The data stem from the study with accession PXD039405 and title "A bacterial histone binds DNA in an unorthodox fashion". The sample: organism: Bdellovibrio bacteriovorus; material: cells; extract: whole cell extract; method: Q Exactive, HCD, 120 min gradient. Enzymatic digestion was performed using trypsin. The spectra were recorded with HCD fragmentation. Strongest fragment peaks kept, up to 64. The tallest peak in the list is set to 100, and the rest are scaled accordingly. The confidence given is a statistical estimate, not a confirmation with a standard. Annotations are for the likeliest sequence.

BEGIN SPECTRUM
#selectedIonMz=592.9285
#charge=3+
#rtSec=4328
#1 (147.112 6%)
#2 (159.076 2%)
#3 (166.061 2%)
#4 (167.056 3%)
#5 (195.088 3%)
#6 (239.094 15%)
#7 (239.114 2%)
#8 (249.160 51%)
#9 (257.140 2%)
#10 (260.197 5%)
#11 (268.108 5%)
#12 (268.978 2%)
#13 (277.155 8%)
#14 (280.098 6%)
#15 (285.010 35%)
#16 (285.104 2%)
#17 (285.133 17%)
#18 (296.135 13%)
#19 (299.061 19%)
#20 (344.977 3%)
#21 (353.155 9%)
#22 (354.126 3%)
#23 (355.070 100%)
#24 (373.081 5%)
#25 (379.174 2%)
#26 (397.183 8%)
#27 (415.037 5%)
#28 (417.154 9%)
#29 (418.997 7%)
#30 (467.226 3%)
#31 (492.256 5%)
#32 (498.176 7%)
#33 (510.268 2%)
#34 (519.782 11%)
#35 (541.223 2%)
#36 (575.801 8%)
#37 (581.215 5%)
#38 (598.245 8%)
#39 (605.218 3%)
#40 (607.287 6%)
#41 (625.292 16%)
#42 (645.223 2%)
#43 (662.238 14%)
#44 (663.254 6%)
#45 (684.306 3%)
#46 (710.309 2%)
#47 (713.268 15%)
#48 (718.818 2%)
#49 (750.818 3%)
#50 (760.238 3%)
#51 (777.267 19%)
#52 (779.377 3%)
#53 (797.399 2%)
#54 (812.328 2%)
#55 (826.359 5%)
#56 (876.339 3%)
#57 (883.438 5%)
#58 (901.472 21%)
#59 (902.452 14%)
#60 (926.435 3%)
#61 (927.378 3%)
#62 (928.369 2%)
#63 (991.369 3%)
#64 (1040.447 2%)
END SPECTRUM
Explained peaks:
- a2, 249.16
- b2, 277.16
- y2, 280.10
- int TGH, 296.14
- y3-CH4SO, 353.16
- int TGHT, 397.18
- y3, 417.15
- int HTLD, 467.23
- y5-CH4SO, 541.22
- y6-CH4SO, 598.25
- y5, 605.22
- y6-NH3, 645.22
- y6, 662.24
- y12-NH3^2+, 663.25
- y7-CH4SO, 713.27
- y14-CH4SO^2+, 718.82
- y14^2+, 750.82
- y7-NH3, 760.24
- y7, 777.27
- y8, 876.34
- b8-H2O, 883.44
- y9, 991.37
- y10-CH4SO, 1040.45
Candidate peptides:
1) YITGHTLDVN(+0.98)GGMHM(+15.99)N [98%]
PTMs: deamidation on N10 and oxidation on M15
Molecular formula: C74H113N21O26S2
Calculated mass: 1775.7607 Da
Precursor error: +1.7 ppm
Matched intensity: 35%
Backbone bonds with an ion: 8 of 15
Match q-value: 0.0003